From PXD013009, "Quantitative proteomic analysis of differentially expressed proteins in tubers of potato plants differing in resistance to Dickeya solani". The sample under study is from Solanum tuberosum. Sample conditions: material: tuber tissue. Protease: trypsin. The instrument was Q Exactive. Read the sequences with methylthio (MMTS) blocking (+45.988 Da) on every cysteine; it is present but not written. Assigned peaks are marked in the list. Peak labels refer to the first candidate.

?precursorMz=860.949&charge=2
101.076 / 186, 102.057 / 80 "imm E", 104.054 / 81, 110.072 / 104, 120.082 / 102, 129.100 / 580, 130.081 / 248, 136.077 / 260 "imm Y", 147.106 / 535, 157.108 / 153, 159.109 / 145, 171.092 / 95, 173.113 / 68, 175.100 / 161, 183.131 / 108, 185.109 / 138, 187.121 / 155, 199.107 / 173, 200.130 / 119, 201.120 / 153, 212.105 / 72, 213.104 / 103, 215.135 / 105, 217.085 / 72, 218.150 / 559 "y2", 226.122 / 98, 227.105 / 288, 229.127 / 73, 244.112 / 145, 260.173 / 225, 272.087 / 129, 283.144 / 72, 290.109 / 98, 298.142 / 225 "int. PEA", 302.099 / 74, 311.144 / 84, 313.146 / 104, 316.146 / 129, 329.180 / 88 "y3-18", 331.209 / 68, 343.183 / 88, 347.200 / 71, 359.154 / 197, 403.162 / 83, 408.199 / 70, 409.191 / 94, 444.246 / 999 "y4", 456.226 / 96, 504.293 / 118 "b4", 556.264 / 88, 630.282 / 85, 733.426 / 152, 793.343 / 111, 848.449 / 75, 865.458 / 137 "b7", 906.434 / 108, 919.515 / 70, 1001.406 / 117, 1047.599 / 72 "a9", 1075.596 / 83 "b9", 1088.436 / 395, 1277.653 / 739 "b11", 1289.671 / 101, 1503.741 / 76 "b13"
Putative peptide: YAIRPYTPISDPEAK
Posterior probability: 90%
Modified residues: none
Elemental formula: C79H121N19O24
Theoretical neutral mass: 1719.8832 Da
Intensity explained: 32%
Bonds covered: 5 of 14
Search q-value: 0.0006
Protein match: NADH-cytochrome b5 reductase (KY290_026622, A0ABQ7UZ21)
Species: Solanum tuberosum
Residues whose order the peaks leave open: Y1-R4, P5-T7, P8-I9, S10-D11, P12-E13, A14-K15